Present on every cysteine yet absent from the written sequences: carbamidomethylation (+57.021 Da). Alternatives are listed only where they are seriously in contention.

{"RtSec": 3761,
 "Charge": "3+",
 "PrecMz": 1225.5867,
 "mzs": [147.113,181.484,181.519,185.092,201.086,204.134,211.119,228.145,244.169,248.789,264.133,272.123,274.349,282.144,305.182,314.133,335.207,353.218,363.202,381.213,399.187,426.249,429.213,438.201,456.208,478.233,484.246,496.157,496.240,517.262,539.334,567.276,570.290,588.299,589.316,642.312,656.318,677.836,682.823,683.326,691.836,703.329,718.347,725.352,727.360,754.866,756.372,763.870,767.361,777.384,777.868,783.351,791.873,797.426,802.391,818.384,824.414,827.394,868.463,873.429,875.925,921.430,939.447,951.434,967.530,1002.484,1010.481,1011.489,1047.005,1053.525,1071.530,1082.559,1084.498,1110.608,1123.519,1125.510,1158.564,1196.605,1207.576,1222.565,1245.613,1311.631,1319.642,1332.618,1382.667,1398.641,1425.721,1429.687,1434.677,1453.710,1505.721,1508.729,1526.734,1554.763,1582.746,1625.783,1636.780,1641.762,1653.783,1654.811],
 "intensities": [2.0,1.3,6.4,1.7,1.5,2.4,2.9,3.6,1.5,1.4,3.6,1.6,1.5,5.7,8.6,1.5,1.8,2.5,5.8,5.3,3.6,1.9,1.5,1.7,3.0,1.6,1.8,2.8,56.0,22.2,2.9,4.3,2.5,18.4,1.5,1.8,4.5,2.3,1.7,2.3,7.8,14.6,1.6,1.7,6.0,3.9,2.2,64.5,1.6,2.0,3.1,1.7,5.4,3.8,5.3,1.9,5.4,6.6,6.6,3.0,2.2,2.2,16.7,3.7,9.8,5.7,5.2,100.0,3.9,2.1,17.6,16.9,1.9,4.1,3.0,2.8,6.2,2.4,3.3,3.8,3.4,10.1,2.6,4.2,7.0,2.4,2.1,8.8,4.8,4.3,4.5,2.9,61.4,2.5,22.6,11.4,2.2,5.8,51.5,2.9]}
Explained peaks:
  147.113 y1
  204.134 y2
  305.182 y3
  517.262 y5
  588.299 y6
  703.329 y7
  802.391 y8
  873.429 y9
  1071.530 y11
  1158.564 y12
  1332.618 y14
  1429.687 y15
  1526.734 y16
  763.870 y16²⁺
  1641.762 y17
  1011.489 y21²⁺
  1047.005 y22²⁺
  228.145 b2
  426.249 b4
  539.334 b5
  797.426 b8
  868.463 b9
  967.530 b10
  1082.559 b11
  1196.605 b12
  1311.631 b13
  656.318 b13²⁺
  1382.667 b14
  691.836 b14²⁺
  1453.710 b15
  727.360 b15²⁺
  1582.746 b16
  791.873 b16²⁺
  1653.783 b17
  827.394 b17²⁺
  875.925 b18²⁺
  570.290 y6-H2O
  1053.525 y11-H2O
  1508.729 y16-H2O
  754.866 y16-H2O²⁺
  1002.484 y21-H2O²⁺
  211.119 b2-NH3
  683.326 b14-NH3²⁺
  718.347 b15-H2O²⁺
  818.384 b17-H2O²⁺
  1625.783 a17
  185.092 internal PS
  201.086 internal AE
  264.133 internal PPS-H2O
  272.123 internal AAE
  282.144 internal PPS
  314.133 internal PDT
  381.213 internal PPSV
  399.187 internal PSVD
  456.208 internal PPSSS
  496.240 internal PPSVD
Ranking: {"ARPTIGSNAVDNDAAEAPPSVDPPSSSPTAVDAPDTGK": 0.99}
Formula: C153H244N44O61 | Error: +1.1 ppm | Bonds covered: 28 of 37 | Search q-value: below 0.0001 | Protein's organism: Pisum sativum | Observed mass: 3673.738 Da

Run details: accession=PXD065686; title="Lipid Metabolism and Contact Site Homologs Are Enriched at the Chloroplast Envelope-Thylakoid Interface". Origin (species): Lathyrus oleraceus. The protease here was trypsin. Measurements were performed with Orbitrap Eclipse as the instrument.